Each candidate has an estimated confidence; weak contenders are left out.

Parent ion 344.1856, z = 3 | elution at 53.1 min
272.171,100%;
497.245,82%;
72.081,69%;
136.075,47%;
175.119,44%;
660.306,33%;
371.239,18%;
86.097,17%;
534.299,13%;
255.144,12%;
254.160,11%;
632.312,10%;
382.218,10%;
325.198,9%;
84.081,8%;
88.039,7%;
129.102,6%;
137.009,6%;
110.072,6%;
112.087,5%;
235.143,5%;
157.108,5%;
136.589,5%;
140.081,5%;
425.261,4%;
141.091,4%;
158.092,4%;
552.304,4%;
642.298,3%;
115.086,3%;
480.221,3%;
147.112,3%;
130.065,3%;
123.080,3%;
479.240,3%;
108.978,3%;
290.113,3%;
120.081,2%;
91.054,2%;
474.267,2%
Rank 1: RPAGDYVPR, 99%
Precursor neutral mass: 1029.535 Da
Stretches of unproven order: R1-P2
Annotation: 72.081 is immonium V; 88.039 is immonium D; 112.087 is immonium R-NH3; 136.075 is immonium Y; 136.589 is y2²⁺; 157.108 is y1-H2O; 158.092 is y1-NH3; 175.119 is y1; 254.160 is b2; 255.144 is y2-NH3; 272.171 is y2; 325.198 is b3; 371.239 is y3; 382.218 is b4; 480.221 is b5-NH3; 497.245 is b5; 534.299 is y4; 632.312 is a6; 642.298 is b6-H2O; 660.306 is b6

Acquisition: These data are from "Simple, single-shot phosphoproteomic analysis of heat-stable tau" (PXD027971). Species listed for the study: Macaca mulatta and Rattus norvegicus. The study develops an antibody-free, single-shot LC-MS/MS method to profile phosphorylation across the whole heat-stable tau protein, first in young versus aged rat frontal cortex and then in rhesus macaque prefrontal cortex. Macaques of different ages, young (<18 years) and aged (>18 years), including an aged animal with known low tau phosphorylation, were analysed. Each sample was run as total lysate and after TiO2 phosphopeptide enrichment, using either DTT or TCEP reduction. Experimental condition: material: dorsolateral prefrontal cortex; time: 15.5 years of age; age group: young; extract: heat-stable fraction, total lysate (unenriched). Proteolytic enzyme: trypsin. Spectrometer: Q Exactive.